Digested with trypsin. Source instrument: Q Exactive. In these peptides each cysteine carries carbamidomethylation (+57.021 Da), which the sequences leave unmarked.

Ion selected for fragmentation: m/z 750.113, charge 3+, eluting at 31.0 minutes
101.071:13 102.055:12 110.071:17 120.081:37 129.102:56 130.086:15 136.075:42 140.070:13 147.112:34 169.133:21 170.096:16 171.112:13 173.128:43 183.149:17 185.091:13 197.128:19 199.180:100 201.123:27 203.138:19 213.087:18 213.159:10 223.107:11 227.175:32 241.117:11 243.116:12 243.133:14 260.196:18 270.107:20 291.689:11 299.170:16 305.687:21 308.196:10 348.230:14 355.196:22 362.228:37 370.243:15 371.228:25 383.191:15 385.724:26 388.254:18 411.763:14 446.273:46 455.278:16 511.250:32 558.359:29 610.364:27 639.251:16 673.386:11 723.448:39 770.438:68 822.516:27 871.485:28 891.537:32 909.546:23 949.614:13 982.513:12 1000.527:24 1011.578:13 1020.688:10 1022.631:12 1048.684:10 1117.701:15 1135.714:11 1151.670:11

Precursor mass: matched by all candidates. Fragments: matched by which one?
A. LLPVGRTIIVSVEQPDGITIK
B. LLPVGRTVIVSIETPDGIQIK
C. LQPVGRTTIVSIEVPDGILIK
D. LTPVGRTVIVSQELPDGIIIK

Answer: B

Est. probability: 0.99
Ion assignments:
199.180: a2
770.438: y7
129.102: y1-H2O
147.112: y1
227.175: b2
511.250: int(PDGIQ)
558.359: y5
871.485: y8
610.364: int(PVGRTV)
385.724: y7++
371.228: y3-NH3
1000.527: y9
270.107: int(PDG)
388.254: y3
260.196: y2
299.170: int(GIQ)
383.191: int(PDGI)
130.086: y1-NH3
1117.701: b11-H2O
370.243: y3-H2O
101.071: imm Q
949.614: b9
1011.578: y19++
102.055: imm E
982.513: y9-H2O
673.386: y6
1135.714: b11
1020.688: a10
1048.684: b10